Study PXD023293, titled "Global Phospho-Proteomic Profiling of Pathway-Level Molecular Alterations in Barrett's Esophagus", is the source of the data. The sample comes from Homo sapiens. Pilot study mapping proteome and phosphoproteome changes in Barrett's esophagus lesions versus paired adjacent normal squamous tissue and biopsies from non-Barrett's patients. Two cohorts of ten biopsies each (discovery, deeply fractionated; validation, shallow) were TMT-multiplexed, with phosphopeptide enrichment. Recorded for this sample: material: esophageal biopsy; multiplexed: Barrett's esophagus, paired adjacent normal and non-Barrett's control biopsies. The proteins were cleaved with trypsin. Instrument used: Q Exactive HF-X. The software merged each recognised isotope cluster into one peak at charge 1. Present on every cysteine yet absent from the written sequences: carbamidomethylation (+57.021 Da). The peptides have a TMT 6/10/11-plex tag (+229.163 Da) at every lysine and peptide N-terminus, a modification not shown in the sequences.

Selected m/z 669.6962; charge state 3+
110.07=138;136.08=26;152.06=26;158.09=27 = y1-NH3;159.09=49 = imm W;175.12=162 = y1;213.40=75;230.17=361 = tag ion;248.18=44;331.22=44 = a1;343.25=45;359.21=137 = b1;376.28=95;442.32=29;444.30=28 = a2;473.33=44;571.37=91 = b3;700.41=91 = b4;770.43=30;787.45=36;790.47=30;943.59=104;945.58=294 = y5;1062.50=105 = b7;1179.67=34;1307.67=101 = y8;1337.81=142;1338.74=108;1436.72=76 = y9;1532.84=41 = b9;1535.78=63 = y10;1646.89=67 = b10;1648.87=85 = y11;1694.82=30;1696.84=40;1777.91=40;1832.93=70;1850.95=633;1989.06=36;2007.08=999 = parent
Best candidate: EIVESCDLKNWR (0.99)
Molecular formula: C82[13C]8H145N21[15N]2O26S
Mass error: +0.3 ppm
Matched intensity: 60%
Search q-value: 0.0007
Protein's organism: Homo sapiens